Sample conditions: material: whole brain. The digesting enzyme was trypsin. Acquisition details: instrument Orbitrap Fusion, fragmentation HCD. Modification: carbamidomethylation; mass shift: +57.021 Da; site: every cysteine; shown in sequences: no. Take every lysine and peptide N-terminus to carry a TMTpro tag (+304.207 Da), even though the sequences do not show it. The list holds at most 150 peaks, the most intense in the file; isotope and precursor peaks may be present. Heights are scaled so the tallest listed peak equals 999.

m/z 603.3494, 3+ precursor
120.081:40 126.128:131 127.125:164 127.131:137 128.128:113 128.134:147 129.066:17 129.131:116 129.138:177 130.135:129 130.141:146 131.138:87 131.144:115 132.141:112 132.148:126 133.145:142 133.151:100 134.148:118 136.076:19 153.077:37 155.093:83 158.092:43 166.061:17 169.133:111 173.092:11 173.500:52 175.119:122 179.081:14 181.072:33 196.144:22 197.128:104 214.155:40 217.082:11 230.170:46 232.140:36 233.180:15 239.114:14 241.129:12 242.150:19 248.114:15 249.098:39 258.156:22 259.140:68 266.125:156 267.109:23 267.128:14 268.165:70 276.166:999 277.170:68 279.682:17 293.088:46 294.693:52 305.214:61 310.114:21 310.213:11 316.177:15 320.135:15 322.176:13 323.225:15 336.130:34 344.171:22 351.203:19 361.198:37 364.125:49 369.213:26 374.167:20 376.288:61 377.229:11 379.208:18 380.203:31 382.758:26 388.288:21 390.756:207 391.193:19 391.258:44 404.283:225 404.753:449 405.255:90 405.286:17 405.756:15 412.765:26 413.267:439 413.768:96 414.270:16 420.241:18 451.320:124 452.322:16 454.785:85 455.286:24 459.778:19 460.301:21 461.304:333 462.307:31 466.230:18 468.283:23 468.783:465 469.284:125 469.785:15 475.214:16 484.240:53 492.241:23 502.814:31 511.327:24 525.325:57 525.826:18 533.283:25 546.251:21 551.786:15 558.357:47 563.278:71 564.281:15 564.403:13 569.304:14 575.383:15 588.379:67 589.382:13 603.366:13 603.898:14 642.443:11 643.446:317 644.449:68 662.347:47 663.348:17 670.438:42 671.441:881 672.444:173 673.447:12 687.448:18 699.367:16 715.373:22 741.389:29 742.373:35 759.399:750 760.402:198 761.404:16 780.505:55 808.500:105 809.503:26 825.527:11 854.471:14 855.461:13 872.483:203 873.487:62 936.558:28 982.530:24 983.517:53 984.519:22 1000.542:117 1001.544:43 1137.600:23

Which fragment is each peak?
175.119 y1
276.166 y2
391.193 y3
492.241 y4
563.278 y5
662.347 y6
759.399 y7
380.203 y7^2
872.483 y8
1000.542 y9
1137.600 y10
569.304 y10^2
404.283 b1
461.304 b2
558.357 b3
671.441 b4
808.500 b5
404.753 b5^2
936.558 b6
468.783 b6^2
525.325 b7^2
158.092 y1-NH3
258.156 y2-H2O
259.140 y2-NH3
374.167 y3-NH3
475.214 y4-NH3
546.251 y5-NH3
741.389 y7-H2O
742.373 y7-NH3
854.471 y8-H2O
855.461 y8-NH3
982.530 y9-H2O
983.517 y9-NH3
459.778 b6-H2O^2
376.288 a1
643.446 a4
780.505 a5
169.133 internal PV-CO
173.092 internal AT
197.128 internal PV
214.155 internal QL-CO
217.082 internal TD
242.150 internal QL
266.125 internal HQ
268.165 internal GPL
310.213 internal LPV
369.213 internal PVAT
379.208 internal LHQ
484.240 internal PVATD
305.214 intact tag
126.128 tag reporter
127.125 tag reporter
127.131 tag reporter
128.128 tag reporter
128.134 tag reporter
129.131 tag reporter
129.138 tag reporter
130.135 tag reporter
130.141 tag reporter
131.138 tag reporter
131.144 tag reporter
132.141 tag reporter
132.148 tag reporter
133.145 tag reporter
133.151 tag reporter
134.148 tag reporter
267.128 internal HQ iso1
277.170 y2 iso1
405.255 b5^2 iso1
405.286 b1 iso1
405.756 b5^2 iso2
462.307 b2 iso1
469.284 b6^2 iso1
469.785 b6^2 iso2
525.826 b7^2 iso1
564.281 y5 iso1
644.449 a4 iso1
663.348 y6 iso1
672.444 b4 iso1
673.447 b4 iso2
760.402 y7 iso1
761.404 y7 iso2
809.503 b5 iso1
873.487 y8 iso1
984.519 y9-NH3 iso1
1001.544 y9 iso1

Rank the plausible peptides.
VGPLHQLPVATDTR [almost certain]

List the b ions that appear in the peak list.
b1, b2, b3, b4, b5, b6 and b7.

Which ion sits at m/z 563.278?
Peak at m/z 563.278, assigned y5: the last 5 residues (ATDTR), charge 1+.

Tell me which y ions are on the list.
y1, y2, y3, y4, y5, y6, y7, y8, y9 and y10.